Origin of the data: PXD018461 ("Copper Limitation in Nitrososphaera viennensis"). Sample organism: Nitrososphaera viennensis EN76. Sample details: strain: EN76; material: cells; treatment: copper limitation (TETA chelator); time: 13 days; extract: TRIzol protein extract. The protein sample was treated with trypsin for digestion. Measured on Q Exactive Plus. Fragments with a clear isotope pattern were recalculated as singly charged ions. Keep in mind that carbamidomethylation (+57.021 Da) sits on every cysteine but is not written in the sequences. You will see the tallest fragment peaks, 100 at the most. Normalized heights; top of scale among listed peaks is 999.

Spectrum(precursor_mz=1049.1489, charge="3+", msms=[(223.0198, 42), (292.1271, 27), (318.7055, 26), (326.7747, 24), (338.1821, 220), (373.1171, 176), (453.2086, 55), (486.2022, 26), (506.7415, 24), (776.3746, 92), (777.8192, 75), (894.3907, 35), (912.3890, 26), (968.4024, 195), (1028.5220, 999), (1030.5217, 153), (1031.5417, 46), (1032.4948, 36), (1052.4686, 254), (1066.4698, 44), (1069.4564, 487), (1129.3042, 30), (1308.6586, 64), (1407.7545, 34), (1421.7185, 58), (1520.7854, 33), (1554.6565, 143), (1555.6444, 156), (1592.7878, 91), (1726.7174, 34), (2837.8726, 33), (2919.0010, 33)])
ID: AFKEHYPATYVIGNPCDITGSANADDYR (prob. 0.60); else something unlisted (prob. 0.40)
Explained peaks: 338.1821 y2+, 453.2086 y3+, 968.4024 y9+, 1069.4564 y10+, 1554.6565 y14+, 777.8192 y14++, 776.3746 b6+, 373.1171 internal-PCD, 486.2022 internal-PCDI